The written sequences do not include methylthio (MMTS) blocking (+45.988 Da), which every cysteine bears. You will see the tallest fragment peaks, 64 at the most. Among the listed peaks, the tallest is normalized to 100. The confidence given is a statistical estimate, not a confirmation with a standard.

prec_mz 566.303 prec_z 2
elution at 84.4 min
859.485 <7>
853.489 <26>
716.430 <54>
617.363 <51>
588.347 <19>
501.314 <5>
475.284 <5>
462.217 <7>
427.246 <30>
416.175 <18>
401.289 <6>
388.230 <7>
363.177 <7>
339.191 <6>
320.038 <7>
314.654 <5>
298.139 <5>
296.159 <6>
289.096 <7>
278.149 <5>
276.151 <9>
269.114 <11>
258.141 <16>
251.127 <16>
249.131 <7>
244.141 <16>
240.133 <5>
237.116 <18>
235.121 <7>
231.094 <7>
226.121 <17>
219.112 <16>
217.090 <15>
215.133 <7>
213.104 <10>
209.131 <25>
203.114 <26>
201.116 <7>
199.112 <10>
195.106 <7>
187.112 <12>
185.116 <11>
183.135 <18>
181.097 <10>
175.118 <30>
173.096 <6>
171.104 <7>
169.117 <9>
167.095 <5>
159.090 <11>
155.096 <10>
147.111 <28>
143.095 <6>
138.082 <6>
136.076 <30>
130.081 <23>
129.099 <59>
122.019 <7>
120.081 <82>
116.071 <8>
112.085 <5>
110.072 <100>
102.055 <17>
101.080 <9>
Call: FMHVSELLR
Chance of being right: 99%
PTMs: none
Calculated monoisotopic mass: 1130.5906 Da
Matched intensity: 40%
Backbone bonds with an ion: 5 of 8
Precursor neutral mass: 1130.591 Da
Order not shown by the fragments: F1-M2, S5-E6
Annotation:
102.055	Imm-E
110.072	Imm-H
120.081	Imm-F
175.118	y1
401.289	y3
416.175	b3
427.246	y7^2
617.363	y5
716.430	y6
853.489	y7

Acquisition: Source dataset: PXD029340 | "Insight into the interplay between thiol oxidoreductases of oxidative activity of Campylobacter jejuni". Taxon: Campylobacter jejuni subsp. jejuni 81116. Sample details: strain: 81116; genome: CP000814; material: cells; extract: periplasmic proteins (osmotic shock, TCA precipitation); medium: BHI with 5% fetal bovine serum; time: 16-18 h; setting: microaerobic, 37 °C. Protease used: trypsin. For these measurements the instrument was Q Exactive.